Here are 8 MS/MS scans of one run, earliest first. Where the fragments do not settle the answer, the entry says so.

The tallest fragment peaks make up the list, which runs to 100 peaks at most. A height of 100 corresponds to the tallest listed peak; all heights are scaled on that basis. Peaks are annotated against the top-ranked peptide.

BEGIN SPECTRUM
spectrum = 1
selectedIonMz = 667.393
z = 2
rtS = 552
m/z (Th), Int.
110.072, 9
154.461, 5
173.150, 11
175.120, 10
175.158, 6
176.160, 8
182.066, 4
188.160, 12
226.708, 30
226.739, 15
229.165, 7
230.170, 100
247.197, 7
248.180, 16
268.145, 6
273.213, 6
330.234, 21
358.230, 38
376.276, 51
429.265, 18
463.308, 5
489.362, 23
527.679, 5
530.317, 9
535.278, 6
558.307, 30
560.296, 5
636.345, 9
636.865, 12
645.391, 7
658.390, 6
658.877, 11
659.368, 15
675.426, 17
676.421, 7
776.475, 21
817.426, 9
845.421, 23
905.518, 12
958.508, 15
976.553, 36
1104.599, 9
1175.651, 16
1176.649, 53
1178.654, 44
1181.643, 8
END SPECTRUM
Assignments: {"y1": 376.276, "y2": 489.362, "y4": 675.426, "y5": 776.475, "y6": 905.518, "y7": 976.553, "b1": 358.230, "b2": 429.265, "b3": 558.307, "b6": 845.421, "b7": 958.508, "a1": 330.234, "a3": 530.317, "a6": 817.426, "parent-H2O^2": 658.390, "parent-NH3^2": 658.877, "intact tag": 230.170, "parent-NH3^2 iso1": 659.368, "y4 iso1": 676.421}
Proposed peptide: (+229.16)-QAETGEIK(+229.16) [90%]
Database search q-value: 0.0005
Organism: Arabidopsis thaliana

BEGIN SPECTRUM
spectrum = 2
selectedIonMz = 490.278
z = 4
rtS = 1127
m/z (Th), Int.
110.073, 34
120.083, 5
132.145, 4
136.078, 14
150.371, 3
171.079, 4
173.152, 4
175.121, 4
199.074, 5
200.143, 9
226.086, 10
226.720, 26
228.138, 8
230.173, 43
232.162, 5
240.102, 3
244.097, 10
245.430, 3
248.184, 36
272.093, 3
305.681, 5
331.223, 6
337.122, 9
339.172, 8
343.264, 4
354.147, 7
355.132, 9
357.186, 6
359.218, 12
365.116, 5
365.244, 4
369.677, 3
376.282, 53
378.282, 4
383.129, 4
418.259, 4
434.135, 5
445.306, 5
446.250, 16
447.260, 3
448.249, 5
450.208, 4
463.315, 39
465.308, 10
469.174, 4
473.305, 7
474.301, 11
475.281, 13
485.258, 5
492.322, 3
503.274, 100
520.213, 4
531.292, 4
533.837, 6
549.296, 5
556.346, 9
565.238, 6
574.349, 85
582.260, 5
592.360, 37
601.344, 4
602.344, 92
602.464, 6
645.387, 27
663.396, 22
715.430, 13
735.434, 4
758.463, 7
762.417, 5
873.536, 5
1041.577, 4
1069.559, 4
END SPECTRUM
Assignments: nothing assigned
Proposed peptide: not identified

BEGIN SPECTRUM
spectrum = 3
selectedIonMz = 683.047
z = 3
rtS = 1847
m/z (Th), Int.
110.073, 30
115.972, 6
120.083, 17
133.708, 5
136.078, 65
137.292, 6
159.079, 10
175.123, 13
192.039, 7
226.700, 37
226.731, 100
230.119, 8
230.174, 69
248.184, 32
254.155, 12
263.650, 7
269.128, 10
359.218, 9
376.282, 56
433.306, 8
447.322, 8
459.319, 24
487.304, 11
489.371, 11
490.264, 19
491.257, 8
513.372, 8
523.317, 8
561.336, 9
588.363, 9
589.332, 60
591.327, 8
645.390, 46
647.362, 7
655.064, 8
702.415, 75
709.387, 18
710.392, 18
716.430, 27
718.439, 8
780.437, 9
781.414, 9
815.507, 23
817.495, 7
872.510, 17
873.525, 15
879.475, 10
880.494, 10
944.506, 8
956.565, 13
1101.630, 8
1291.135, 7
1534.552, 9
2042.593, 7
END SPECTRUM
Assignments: {"y1": 376.282, "y2": 523.317, "y4": 709.387, "y5": 780.437, "b1": 359.218, "b2": 490.264, "b3": 589.332, "b4": 702.415, "b5": 815.507, "b6": 872.510, "b8": 1101.630, "y2-CH4SO": 459.319, "y3-CH4SO": 588.363, "y4-CH4SO": 645.390, "y5-CH4SO": 716.430, "a3": 561.336, "Imm-Y": 136.078, "intact tag": 230.174, "y4 iso1": 710.392, "b6 iso1": 873.525}
Proposed peptide: (+229.16)-EMVILGTQYAGEM(+15.99)K(+229.16) picked at isotope +3 [99%]
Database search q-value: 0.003

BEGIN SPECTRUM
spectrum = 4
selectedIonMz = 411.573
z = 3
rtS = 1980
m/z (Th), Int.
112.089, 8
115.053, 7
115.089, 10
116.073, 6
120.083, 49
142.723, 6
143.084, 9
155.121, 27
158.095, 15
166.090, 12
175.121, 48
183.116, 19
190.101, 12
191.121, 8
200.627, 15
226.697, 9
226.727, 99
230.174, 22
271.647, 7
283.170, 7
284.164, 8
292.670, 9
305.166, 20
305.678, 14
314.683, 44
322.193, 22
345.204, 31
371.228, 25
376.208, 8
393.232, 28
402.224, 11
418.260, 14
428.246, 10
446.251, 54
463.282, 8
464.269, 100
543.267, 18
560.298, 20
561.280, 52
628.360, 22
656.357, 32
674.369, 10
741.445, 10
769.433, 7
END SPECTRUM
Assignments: nothing assigned
Proposed peptide: no confident match

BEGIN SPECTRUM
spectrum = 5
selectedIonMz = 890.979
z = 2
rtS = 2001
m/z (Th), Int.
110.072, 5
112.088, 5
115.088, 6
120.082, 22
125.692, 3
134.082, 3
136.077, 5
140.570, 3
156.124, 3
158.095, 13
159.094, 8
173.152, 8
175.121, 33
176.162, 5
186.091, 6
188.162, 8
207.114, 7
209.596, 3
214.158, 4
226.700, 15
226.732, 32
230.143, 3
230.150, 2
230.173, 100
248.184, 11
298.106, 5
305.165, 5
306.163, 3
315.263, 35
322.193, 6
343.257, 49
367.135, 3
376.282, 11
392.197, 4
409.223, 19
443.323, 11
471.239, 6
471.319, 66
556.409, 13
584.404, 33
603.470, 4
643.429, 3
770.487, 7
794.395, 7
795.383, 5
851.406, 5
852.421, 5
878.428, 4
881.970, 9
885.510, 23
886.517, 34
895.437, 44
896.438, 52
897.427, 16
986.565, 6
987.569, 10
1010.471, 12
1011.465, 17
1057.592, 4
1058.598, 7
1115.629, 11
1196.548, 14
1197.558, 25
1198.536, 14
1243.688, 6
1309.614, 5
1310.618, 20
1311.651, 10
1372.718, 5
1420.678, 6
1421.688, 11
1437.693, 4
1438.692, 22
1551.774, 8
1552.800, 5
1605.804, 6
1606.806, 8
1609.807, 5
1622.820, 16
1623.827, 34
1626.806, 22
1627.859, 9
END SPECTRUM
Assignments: {"y1": 175.121, "y2": 322.193, "y3": 409.223, "y7": 794.395, "y8": 895.437, "y9": 1010.471, "y10": 1196.548, "y11": 1309.614, "y12": 1437.693, "b1": 343.257, "b2": 471.319, "b3": 584.404, "b4": 770.487, "b5": 885.510, "b6": 986.565, "b7": 1057.592, "b12": 1605.804, "y1-NH3": 158.095, "y2-NH3": 305.165, "y3-NH3": 392.197, "y8-NH3": 878.428, "y12-NH3": 1420.678, "a1": 315.263, "a2": 443.323, "a3": 556.409, "parent-NH3^2": 881.970, "internal GQ": 186.091, "Imm-R-NH3": 112.088, "Imm-F": 120.082, "Imm-W": 159.094, "intact tag": 230.173, "b5 iso1": 886.517, "y8 iso1": 896.438, "y8 iso2": 897.427, "b6 iso1": 987.569, "y9 iso1": 1011.465, "b7 iso1": 1058.598, "y10 iso1": 1197.558, "y11 iso1": 1310.618, "y12-NH3 iso1": 1421.688, "y12 iso1": 1438.692, "b12 iso1": 1606.806}
Proposed peptide: (+229.16)-LQIWDTAGQESFR picked at isotope +1 [80%]; or (+229.16)-LQIWDTAGQ(+0.98)ESFR [5%]

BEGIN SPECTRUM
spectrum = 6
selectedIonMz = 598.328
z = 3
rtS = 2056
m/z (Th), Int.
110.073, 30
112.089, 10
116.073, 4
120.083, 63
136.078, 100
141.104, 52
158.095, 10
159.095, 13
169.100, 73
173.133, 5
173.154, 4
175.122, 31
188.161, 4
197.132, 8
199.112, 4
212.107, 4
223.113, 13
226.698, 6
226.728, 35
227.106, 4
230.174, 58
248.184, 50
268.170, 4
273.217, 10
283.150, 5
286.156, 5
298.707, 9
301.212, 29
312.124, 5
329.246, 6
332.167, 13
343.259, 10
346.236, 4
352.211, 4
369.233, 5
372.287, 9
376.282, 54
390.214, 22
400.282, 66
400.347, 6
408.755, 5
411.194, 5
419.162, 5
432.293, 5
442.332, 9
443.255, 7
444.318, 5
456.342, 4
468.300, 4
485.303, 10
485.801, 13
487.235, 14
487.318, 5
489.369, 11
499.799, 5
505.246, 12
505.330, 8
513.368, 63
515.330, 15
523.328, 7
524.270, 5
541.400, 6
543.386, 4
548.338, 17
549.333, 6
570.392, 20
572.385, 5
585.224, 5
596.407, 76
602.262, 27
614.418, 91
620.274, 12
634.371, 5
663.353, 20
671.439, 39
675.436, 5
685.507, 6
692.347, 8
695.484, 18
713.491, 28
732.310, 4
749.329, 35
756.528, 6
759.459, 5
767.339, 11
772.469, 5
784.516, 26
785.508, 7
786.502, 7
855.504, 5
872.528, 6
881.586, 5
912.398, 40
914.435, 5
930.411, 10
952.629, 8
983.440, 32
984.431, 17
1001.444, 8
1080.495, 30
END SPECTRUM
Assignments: {"y1": 175.122, "y3": 390.214, "y4": 505.246, "y5": 602.262, "y6": 749.329, "y7": 912.398, "y8": 983.440, "y9": 1080.495, "b1": 301.212, "b2": 400.282, "b3": 513.368, "b4": 614.418, "b5": 713.491, "b7": 881.586, "y1-NH3": 158.095, "y2-NH3": 286.156, "y4-H2O": 487.235, "y6-NH3": 732.310, "b4-H2O": 596.407, "b5-H2O": 695.484, "a1": 273.217, "a2": 372.287, "internal PA-CO": 141.104, "internal PA": 169.100, "internal VP": 197.132, "internal VPA": 268.170, "internal PAY": 332.167, "Imm-R-NH3": 112.089, "Imm-F": 120.083, "Imm-Y": 136.078, "intact tag": 230.174, "y8 iso1": 984.431}
Proposed peptide: (+229.16)-AVITVPAYFN(-17.03)DSQR [75%]

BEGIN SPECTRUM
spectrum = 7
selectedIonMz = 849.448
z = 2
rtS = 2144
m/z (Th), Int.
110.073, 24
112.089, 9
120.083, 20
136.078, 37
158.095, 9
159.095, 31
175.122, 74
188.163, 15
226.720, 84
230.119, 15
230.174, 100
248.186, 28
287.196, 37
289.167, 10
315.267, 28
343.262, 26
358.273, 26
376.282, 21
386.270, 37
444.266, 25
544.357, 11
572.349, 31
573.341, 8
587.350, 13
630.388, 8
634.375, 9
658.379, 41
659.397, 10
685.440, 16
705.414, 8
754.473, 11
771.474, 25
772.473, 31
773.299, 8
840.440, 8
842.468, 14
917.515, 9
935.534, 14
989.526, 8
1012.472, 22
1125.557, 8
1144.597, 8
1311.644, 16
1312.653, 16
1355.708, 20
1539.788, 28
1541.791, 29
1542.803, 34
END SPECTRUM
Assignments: {"y1": 175.122, "y8": 1012.472, "y9": 1125.557, "y10": 1311.644, "b1": 287.196, "b2": 386.270, "b3": 572.349, "b4": 685.440, "b5": 772.473, "b6": 935.534, "y1-NH3": 158.095, "b5-H2O": 754.473, "b6-H2O": 917.515, "a2": 358.273, "a3": 544.357, "parent-NH3^2": 840.440, "Imm-R-NH3": 112.089, "Imm-Y": 136.078, "Imm-W": 159.095, "intact tag": 230.174, "y10 iso1": 1312.653}
Proposed peptide: (+229.16)-GVWISYWSQADR picked at isotope +1 [99%]
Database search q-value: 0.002
Organism: Arabidopsis thaliana

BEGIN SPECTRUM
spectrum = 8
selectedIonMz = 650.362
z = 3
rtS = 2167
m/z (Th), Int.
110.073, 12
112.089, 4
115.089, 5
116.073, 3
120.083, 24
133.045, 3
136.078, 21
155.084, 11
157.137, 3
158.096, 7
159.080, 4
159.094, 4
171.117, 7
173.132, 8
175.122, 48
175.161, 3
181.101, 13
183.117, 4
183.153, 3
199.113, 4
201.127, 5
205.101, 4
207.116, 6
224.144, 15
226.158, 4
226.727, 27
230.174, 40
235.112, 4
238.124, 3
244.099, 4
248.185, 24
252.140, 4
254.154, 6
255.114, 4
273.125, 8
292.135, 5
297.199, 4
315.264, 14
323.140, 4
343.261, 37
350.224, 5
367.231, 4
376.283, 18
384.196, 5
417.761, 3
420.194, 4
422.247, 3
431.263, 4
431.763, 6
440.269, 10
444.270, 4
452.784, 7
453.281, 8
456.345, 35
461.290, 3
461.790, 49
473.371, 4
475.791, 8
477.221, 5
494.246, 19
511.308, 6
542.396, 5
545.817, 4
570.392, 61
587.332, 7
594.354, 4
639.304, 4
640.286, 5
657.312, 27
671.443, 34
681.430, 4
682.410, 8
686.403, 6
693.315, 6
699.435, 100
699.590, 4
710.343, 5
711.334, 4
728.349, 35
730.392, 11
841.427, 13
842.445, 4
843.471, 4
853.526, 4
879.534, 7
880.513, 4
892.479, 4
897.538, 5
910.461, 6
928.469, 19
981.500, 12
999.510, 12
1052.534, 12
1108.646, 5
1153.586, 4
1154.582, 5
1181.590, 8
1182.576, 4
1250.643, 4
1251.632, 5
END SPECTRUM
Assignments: {"y1": 175.122, "y4": 494.246, "y5": 657.312, "y6": 728.349, "y7": 841.427, "y8": 928.469, "y9": 999.510, "y11": 1153.586, "y12": 1250.643, "b1": 343.261, "b2": 456.345, "b3": 570.392, "b4": 699.435, "b6": 879.534, "b9": 1108.646, "y1-NH3": 158.096, "y2-NH3": 273.125, "y3-NH3": 420.194, "y4-NH3": 477.221, "y5-H2O": 639.304, "y5-NH3": 640.286, "y6-H2O": 710.343, "y8-H2O": 910.461, "y9-H2O": 981.500, "y10-H2O": 1052.534, "b4-H2O": 681.430, "b4-NH3": 682.410, "a1": 315.264, "a3": 542.396, "a4": 671.443, "internal T(-18.01)A": 155.084, "internal AS": 159.080, "internal SL-CO": 173.132, "internal PT(-18.01)": 181.101, "internal SL-H2O": 183.117, "internal SL": 201.127, "internal GF": 205.101, "internal AY-CO": 207.116, "internal AY": 235.112, "internal NE": 244.099, "internal PT(-18.01)A": 252.140, "internal AYG": 292.135, "Imm-R-NH3": 112.089, "Imm-F": 120.083, "Imm-Y": 136.078, "intact tag": 230.174, "y7 iso1": 842.445, "y11 iso1": 1154.582, "y12 iso1": 1251.632}
Proposed peptide: (+229.16)-IINEPT(-18.01)AASLAYGFDR [50%]

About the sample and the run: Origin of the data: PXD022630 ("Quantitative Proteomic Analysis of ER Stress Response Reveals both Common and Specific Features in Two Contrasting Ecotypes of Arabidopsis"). Source species: Arabidopsis thaliana. Conditions of this sample: material: whole seedlings. The protease used was trypsin. Spectra were recorded on Q Exactive using HCD fragmentation.